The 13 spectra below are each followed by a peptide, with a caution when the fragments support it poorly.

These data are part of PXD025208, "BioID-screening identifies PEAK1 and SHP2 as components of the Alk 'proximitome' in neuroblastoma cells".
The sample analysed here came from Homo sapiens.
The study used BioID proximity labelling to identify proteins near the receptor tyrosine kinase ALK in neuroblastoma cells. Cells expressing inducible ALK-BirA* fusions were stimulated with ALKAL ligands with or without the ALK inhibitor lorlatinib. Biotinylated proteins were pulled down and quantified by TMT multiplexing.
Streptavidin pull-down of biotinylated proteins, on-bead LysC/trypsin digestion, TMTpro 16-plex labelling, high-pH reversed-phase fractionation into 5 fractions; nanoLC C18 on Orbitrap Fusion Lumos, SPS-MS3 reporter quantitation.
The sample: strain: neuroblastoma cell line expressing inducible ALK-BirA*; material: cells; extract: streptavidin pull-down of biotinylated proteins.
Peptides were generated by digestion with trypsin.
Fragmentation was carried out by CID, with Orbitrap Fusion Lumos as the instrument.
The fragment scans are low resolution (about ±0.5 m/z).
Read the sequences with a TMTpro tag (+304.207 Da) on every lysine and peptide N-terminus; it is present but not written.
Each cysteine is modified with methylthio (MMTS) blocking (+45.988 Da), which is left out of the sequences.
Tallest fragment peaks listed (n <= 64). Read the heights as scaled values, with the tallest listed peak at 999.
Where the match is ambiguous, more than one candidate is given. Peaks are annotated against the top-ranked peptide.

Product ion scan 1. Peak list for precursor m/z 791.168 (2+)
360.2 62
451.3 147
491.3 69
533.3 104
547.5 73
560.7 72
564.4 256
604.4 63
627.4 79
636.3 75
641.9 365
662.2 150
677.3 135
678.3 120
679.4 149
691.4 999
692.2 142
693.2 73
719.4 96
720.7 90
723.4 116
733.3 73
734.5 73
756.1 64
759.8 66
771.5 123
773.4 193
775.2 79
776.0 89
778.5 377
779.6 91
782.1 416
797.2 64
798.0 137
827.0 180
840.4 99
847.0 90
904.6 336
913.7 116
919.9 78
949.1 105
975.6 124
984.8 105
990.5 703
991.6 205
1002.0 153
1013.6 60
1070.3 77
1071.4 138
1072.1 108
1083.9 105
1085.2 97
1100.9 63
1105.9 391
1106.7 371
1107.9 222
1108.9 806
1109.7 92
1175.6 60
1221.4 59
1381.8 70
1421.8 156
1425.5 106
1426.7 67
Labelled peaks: no assignments
Proposed peptides: not identified

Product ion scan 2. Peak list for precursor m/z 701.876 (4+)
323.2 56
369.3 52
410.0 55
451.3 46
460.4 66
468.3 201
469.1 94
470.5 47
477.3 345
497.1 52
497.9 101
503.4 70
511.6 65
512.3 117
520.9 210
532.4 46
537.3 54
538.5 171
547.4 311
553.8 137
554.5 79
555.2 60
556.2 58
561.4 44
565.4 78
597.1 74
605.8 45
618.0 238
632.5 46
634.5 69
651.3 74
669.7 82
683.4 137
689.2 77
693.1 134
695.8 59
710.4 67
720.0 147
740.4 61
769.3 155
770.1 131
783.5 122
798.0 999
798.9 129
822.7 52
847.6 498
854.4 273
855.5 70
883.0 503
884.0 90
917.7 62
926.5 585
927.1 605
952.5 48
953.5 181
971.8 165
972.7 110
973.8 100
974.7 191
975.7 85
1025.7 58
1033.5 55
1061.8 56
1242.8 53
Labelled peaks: no assignments
Proposed peptides: no confident match

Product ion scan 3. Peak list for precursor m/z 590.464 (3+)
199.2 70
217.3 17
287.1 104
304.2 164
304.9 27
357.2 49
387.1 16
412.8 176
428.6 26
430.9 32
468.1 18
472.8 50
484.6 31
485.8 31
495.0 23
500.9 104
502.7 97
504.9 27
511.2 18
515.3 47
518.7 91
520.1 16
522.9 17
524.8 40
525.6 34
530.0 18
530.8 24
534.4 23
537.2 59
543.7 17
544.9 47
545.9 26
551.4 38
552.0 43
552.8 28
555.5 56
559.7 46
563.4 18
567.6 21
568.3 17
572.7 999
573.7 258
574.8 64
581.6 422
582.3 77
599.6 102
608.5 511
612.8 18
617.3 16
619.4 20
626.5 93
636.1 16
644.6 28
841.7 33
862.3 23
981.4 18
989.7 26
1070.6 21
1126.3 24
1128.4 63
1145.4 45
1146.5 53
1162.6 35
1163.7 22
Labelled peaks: no assignments
Proposed peptides: unknown

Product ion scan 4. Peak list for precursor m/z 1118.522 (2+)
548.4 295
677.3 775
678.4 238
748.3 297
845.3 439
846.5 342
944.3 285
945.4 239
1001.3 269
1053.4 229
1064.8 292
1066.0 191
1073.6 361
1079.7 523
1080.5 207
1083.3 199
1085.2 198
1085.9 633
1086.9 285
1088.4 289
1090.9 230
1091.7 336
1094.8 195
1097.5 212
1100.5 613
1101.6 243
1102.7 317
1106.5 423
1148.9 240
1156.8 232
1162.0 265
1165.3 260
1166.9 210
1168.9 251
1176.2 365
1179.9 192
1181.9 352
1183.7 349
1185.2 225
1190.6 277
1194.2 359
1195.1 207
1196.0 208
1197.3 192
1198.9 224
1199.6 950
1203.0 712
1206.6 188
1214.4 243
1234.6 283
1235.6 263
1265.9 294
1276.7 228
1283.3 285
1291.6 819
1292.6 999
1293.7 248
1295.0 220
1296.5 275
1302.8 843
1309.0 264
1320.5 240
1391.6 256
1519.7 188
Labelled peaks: no assignments
Proposed peptides: no peptide assigned

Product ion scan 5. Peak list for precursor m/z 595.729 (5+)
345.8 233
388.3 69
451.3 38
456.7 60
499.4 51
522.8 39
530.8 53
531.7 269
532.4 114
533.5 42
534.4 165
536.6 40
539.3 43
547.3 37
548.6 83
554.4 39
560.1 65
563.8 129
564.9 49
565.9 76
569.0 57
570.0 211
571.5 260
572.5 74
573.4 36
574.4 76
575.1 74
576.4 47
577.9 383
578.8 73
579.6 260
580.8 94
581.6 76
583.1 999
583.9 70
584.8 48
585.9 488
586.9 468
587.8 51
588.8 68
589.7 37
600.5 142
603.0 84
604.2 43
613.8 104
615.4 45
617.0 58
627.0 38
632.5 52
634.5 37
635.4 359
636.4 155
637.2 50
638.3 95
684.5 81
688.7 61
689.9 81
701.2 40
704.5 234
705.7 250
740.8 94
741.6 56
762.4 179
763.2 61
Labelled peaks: 451.3 (y1), 635.4 (y3), 534.4 (y4++), 603.0 (y5++), 345.8 (b3++), 531.7 (b7++), 600.5 (b8++), 684.5 (b10++), 548.6 (b12+++), 636.4 (y3 isotope)
Proposed peptides:
- RNDTVGDHPAQM[Oxidation]QHKPSK | low

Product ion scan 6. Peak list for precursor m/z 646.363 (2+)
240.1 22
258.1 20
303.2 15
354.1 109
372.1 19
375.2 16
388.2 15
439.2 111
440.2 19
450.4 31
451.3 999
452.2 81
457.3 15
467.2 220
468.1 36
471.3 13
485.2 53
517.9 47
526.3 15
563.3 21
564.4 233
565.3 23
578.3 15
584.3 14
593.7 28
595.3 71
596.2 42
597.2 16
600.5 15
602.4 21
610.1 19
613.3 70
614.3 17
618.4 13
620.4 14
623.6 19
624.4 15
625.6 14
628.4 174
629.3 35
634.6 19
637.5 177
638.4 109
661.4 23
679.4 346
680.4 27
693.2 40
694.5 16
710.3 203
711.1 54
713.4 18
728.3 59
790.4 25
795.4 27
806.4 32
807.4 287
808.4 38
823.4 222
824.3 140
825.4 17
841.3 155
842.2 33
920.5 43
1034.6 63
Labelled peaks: no assignments
Proposed peptides: unassigned

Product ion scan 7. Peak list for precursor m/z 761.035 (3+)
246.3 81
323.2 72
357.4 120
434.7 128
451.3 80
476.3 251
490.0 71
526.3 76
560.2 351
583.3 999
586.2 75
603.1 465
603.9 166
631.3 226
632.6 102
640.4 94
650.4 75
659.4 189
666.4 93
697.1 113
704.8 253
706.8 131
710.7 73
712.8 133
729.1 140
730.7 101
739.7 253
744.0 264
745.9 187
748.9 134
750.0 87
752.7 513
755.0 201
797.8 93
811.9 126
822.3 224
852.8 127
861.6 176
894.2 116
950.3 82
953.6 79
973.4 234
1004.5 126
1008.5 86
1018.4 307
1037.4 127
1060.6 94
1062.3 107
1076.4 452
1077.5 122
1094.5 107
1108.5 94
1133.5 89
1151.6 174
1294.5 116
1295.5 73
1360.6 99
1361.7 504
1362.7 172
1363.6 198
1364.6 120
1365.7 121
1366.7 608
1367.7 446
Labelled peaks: no assignments
Proposed peptides: no reliable match

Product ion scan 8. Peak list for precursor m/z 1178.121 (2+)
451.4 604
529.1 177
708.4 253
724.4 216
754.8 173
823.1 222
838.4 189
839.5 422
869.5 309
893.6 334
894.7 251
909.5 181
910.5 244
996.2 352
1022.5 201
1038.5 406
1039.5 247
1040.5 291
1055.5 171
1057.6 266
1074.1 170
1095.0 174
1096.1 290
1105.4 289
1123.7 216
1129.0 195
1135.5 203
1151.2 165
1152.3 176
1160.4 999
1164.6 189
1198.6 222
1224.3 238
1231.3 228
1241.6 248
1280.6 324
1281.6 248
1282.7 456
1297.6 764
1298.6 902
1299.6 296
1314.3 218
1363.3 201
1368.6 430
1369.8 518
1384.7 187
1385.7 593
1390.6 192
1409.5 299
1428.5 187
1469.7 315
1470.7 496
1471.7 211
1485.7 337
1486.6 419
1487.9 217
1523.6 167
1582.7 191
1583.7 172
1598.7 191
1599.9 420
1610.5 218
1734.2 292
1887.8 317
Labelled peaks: no assignments
Proposed peptides: not identified

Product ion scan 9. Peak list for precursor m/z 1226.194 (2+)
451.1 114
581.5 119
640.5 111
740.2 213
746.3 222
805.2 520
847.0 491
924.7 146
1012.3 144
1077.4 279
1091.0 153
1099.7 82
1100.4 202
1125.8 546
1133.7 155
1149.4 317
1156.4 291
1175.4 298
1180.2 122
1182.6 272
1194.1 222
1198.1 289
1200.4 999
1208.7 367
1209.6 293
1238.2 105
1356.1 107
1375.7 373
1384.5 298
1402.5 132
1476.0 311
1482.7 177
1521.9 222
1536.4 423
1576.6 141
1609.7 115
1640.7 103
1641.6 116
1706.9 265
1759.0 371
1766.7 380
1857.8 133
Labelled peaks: no assignments
Proposed peptides: no reliable match

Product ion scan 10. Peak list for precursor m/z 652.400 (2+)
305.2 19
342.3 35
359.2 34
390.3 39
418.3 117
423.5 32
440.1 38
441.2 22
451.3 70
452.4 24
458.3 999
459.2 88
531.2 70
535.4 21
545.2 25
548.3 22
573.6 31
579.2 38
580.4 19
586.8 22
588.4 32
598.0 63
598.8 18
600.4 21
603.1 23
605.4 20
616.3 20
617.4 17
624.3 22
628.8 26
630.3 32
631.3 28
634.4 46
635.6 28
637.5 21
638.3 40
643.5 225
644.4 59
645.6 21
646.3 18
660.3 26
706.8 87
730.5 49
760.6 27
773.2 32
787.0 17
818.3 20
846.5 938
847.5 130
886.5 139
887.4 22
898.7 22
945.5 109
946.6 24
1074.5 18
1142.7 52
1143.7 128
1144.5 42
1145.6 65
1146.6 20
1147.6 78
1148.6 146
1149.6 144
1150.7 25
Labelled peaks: 359.2 (y3), 458.3 (y4), 660.3 (y6), 886.5 (y8), 418.3 (b1), 846.5 (b5), 945.5 (b6), 342.3 (y3-NH3), 390.3 (a1), 643.5 (precursor-H2O++), 459.2 (y4 isotope), 847.5 (b5 isotope), 887.4 (y8 isotope), 946.6 (b6 isotope)
Proposed peptides:
- IIISDVPSR | fairly high
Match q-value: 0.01
Protein: HMG box transcription factor BBX (BBX, Q8WY36)
Location: 417-425
Order not shown by the fragments: S4-D5, P7-R9

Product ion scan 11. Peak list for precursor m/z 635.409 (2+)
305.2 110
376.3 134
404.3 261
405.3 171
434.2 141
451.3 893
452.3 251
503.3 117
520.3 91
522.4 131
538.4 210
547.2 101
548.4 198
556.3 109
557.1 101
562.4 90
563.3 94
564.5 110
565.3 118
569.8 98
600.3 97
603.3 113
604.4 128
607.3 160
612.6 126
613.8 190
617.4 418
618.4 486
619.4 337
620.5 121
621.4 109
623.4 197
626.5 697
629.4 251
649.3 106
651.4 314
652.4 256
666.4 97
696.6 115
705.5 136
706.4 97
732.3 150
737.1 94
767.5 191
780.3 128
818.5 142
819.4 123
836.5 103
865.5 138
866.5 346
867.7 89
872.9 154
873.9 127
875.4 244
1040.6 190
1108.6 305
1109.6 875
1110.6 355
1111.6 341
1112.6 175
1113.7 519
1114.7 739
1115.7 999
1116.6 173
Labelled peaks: no assignments
Proposed peptides: none found

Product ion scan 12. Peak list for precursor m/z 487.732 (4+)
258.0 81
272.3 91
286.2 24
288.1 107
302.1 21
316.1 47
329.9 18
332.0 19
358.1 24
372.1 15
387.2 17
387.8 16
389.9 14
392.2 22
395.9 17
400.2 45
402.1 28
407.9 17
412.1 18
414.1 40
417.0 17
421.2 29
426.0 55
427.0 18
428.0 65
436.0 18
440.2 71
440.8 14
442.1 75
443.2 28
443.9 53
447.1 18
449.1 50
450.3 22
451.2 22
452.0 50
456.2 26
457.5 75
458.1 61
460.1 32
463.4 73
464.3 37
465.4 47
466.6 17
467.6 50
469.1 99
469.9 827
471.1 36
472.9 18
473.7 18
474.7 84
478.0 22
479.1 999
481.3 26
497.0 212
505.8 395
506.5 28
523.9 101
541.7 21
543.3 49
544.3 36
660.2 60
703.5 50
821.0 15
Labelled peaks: no assignments
Proposed peptides: unassigned

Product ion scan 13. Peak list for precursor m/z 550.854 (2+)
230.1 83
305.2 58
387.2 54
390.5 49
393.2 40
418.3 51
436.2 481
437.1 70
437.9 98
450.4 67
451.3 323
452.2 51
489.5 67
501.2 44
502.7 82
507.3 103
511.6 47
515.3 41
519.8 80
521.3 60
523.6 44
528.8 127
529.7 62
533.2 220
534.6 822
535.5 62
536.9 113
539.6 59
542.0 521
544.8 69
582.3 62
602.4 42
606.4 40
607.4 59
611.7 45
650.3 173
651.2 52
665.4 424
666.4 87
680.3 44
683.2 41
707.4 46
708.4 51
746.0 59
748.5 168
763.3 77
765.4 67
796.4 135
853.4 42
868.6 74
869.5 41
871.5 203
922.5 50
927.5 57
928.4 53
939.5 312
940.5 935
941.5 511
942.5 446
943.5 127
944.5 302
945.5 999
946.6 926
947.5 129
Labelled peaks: no assignments
Proposed peptides: no peptide assigned